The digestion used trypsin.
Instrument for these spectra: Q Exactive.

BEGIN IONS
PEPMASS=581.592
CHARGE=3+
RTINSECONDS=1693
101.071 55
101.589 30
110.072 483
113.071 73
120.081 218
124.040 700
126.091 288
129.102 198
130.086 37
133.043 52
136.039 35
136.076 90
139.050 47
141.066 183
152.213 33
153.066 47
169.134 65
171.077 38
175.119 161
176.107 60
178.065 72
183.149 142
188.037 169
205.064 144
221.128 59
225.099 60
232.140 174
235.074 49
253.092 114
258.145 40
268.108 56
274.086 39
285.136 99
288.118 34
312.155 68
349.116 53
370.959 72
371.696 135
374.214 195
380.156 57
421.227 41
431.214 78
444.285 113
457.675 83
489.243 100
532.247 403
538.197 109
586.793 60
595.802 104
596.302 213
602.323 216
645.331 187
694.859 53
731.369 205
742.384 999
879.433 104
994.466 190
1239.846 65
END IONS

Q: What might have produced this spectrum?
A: {"GM(ox)SM(ox)NPVDHPLGGGEGR": "99%"}

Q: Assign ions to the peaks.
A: [(110.07, "imm(H)"), (141.07, "b2-CH4SO"), (175.12, "y1"), (205.06, "b2"), (225.10, "internal-DH-CO"), (232.14, "y2"), (235.07, "internal-M(ox)S"), (253.09, "internal-DH"), (274.09, "b3-H2O"), (312.16, "internal-PVD"), (349.12, "internal-SM(ox)N"), (371.70, "y8^2"), (431.21, "y9-H2O^2"), (532.25, "y6"), (586.79, "y12-H2O^2"), (595.80, "y12^2"), (645.33, "y7"), (742.38, "y8"), (879.43, "y9"), (994.47, "y10")]

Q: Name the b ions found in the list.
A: b2.

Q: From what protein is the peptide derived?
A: Large ribosomal subunit protein uL2 (rplB, A0A0B7GXP4, Treponema phagedenis), residues 222 to 238.

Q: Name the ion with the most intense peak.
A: The ion observed at m/z 742.384 is y8. It represents the last 8 residues (PLGGGEGR), charge 1+.